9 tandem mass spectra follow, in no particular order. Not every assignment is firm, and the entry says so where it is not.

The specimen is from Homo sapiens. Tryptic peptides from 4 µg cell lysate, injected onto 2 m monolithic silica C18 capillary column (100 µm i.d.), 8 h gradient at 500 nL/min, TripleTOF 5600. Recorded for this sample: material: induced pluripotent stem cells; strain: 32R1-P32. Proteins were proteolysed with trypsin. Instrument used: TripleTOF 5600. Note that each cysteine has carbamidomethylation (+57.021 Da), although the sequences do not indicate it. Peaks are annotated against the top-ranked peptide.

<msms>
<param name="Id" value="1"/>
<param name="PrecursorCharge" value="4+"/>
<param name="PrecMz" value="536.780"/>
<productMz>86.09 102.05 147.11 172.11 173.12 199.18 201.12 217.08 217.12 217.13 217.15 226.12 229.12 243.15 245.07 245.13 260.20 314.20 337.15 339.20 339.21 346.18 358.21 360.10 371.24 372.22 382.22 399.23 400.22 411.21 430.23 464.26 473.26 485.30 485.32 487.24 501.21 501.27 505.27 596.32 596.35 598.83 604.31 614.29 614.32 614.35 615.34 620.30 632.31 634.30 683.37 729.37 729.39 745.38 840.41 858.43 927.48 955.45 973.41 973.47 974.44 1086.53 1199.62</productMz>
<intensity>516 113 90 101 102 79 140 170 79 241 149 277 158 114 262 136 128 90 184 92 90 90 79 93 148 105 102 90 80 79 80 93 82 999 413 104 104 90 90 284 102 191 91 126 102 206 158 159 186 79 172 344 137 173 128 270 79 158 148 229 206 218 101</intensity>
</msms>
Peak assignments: imm. L/I at 86.09 | a2 at 217.13 | y4^2+ at 243.15 | b2 at 245.13 | b3 at 346.18 | internal DED at 360.10 | y3-17 at 371.24 | y4 at 485.32 | y5-18 at 596.35 | a7 at 604.31 | b7-18 at 614.29 | y5 at 614.35 | b7 at 632.31 | y6 at 729.37 | b8 at 745.38 | y7-18 at 840.41 | y7 at 858.43 | y8-18 at 955.45 | y9 at 1086.53 | y10 at 1199.62
Putative peptide: MITSAAGIISLLDEDEPQLK
Estimated probability: 0.99
Also possible: -

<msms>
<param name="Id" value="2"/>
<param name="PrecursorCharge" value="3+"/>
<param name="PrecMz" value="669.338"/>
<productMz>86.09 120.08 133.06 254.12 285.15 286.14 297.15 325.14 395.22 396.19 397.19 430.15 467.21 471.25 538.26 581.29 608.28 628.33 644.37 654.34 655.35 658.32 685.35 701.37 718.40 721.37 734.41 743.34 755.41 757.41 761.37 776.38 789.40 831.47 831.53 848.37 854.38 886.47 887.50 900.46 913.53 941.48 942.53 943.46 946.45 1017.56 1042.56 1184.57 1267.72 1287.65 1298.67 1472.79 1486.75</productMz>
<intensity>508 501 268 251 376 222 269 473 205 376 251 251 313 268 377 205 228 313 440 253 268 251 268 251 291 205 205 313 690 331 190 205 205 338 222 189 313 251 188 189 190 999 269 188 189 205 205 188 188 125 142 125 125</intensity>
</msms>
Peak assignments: imm. F at 120.08 | b3 at 254.12 | b4 at 325.14 | b5 at 396.19 | y8^2+ at 471.25 | b7 at 538.26 | y12^2+ at 628.33 | y6 at 654.34 | y7 at 755.41 | y8 at 941.48
Putative peptide: (-17.03)-QAAAAAAAAAATAAWTGTTFTK
Estimated probability: 0.90
Also possible: -

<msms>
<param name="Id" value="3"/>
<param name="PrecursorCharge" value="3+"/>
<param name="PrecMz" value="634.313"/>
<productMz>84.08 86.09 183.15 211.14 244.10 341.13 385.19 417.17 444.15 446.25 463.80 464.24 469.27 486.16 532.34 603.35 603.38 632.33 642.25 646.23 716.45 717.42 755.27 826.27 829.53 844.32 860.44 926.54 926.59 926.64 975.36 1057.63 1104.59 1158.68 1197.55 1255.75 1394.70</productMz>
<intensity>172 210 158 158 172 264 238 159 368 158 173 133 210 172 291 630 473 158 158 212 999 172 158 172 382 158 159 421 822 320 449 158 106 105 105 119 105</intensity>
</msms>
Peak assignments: internal PDAC at 444.15 | y8^2+ at 463.80 | y4 at 532.34 | y5 at 603.38 | b6 at 646.23 | y6 at 716.45 | y7 at 829.53 | b8 at 844.32 | y8 at 926.59 | b9 at 975.36 | y9 at 1057.63 | y10 at 1158.68 | y11 at 1255.75
Putative peptide: SDPDACPTMPLLAMLLR
Estimated probability: 0.90
Also possible: -

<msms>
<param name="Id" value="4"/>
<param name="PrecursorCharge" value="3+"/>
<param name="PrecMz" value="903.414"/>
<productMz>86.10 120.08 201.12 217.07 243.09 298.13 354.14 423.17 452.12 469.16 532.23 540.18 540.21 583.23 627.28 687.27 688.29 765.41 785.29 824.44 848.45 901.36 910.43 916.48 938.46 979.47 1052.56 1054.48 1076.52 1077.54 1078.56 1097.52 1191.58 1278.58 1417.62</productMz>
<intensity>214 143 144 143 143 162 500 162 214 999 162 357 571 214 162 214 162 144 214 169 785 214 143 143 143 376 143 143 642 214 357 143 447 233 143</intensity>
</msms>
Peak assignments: imm. L/I at 86.10 | imm. F at 120.08 | b3 at 354.14 | b4 at 469.16 | b5 at 540.21 | b6 at 687.27 | b7-17 at 785.29 | y8 at 848.45 | b8 at 901.36 | y20-17^2+ at 1076.52 | y11 at 1191.58 | y12 at 1278.58
Putative peptide: (-17.03)-QNQDAFDVIITDSSDPMGPAESLFK
Estimated probability: 0.90
Also possible: -

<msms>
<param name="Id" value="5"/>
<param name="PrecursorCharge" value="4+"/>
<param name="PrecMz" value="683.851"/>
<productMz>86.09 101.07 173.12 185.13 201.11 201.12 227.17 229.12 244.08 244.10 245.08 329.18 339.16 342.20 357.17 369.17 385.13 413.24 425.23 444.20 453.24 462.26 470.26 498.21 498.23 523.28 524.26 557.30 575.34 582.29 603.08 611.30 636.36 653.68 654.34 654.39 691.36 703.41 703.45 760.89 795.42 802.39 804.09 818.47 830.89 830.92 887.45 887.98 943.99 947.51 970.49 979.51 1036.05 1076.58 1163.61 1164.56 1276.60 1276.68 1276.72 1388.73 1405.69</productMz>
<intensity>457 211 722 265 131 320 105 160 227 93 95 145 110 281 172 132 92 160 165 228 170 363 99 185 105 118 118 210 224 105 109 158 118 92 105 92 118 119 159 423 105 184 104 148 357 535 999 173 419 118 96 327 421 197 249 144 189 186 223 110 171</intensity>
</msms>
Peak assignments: imm. L/I at 86.09 | b10^2+ at 557.30 | y10^2+ at 611.30 | b13-17^2+ at 691.36 | y13^2+ at 760.89 | y17-18^2+ at 979.51 | y18-18^2+ at 1036.05 | y9 at 1164.56 | y12 at 1405.69
Putative peptide: NKKGSELWLGVDALGLNIYEQNDR
Estimated probability: 0.60
Also possible: -

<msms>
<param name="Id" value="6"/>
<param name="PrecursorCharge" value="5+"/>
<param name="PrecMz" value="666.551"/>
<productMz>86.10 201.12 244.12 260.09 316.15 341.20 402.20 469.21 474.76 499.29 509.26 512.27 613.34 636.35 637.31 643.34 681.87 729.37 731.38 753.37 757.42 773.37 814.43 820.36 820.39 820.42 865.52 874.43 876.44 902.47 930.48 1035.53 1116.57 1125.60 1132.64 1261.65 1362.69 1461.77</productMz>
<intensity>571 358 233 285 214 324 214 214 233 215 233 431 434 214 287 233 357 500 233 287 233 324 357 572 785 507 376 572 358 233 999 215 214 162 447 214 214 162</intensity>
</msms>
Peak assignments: imm. L/I at 86.10 | internal TDV at 316.15 | b5-18 at 512.27 | y14^2+ at 731.38 | b7 at 757.42 | y8 at 820.39 | y25^3+ at 820.42 | y18^2+ at 930.48 | y20-18^2+ at 1035.53 | y22^2+ at 1116.57 | y12 at 1261.65 | y13 at 1362.69 | y14 at 1461.77
Putative peptide: TITDVINIGIGGSDLGPLMVTEALKPYSSGGPR
Estimated probability: 0.90
Also possible: -

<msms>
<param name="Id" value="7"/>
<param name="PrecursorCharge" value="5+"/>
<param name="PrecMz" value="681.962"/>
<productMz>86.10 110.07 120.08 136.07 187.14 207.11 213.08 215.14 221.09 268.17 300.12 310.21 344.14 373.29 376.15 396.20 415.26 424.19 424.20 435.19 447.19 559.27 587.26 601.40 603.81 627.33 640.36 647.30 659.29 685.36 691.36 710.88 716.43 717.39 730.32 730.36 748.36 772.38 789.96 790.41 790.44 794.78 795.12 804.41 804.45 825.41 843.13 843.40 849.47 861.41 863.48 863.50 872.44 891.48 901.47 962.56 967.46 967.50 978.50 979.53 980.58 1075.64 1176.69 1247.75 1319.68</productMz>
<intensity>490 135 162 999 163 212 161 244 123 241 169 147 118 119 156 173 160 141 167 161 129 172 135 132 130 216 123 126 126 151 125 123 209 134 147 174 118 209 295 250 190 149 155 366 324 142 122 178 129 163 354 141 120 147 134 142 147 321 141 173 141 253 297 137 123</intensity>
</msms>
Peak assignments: imm. L/I at 86.10 | imm. H at 110.07 | imm. F at 120.08 | imm. Y at 136.07 | y3^2+ at 187.14 | b2 at 215.14 | internal YG at 221.09 | internal PGI at 268.17 | internal SPD at 300.12 | b3-18 at 310.21 | y3 at 373.29 | b4 at 415.26 | b6 at 627.33 | y6 at 716.43 | b7-18 at 772.38 | y14^2+ at 789.96 | b7 at 790.41 | y23^3+ at 794.78 | y7 at 863.48 | y8 at 962.56 | y9 at 1075.64 | y10 at 1176.69
Putative peptide: LTISPDYAYGATGHPGIIPPHATLVFDVELLK
Estimated probability: 0.90
Also possible: -

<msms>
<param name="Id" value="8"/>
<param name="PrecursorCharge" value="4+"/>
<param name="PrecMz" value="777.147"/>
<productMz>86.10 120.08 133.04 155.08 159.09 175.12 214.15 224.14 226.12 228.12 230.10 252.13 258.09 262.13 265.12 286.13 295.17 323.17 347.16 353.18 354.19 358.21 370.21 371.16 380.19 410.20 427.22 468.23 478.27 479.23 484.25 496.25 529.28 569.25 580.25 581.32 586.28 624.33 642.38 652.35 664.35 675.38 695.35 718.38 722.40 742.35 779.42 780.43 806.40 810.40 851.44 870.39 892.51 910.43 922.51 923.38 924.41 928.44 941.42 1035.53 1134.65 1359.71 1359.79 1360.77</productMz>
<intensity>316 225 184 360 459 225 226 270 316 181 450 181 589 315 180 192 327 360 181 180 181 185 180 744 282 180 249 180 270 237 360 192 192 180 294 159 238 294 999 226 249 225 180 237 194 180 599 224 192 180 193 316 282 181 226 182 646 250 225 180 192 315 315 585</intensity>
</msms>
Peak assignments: imm. L/I at 86.10 | imm. W at 159.09 | a2 at 214.15 | b2-18 at 224.14 | internal APG at 226.12 | internal APGP at 323.17 | b3-17 at 353.18 | b3 at 370.21 | internal ELH at 380.19 | b4-17 at 410.20 | b4 at 427.22 | b5-18 at 569.25 | y6 at 642.38 | internal PAPCLL at 652.35 | y20^3+ at 722.40 | b7 at 870.39 | y8 at 892.51 | b8-17 at 924.41 | b8 at 941.42 | y10 at 1134.65 | y25-18^2+ at 1359.71 | y12 at 1359.79
Putative peptide: QLQGCPWAPGPAPCLLPQLELHPGLLDK
Estimated probability: 0.90
Also possible: -

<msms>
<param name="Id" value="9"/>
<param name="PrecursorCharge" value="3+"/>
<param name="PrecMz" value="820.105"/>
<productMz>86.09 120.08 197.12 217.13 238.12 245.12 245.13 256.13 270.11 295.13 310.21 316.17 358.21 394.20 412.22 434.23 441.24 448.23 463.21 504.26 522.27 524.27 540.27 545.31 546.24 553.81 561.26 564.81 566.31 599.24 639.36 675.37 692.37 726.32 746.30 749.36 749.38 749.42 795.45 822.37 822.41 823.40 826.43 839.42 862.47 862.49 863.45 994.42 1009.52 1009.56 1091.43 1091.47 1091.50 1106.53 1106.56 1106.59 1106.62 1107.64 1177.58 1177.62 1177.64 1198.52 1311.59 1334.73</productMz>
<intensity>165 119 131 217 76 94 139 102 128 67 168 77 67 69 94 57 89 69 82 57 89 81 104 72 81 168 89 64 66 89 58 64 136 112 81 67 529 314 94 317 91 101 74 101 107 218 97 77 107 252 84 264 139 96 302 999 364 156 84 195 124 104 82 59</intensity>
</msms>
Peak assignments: imm. L/I at 86.09 | imm. F at 120.08 | b3-18 at 256.13 | internal PVI at 310.21 | internal PFI at 358.21 | internal PGTGV at 412.22 | y4 at 545.31 | y9^2+ at 553.81 | y5 at 692.37 | y6 at 749.38 | b8-18 at 795.45 | y7 at 862.47 | y8 at 1009.56 | y9 at 1106.59 | y10 at 1177.64 | b15-18 at 1334.73
Putative peptide: ATTPVIMVGPGTGVAPFIGFIQER
Estimated probability: 0.90
Also possible: -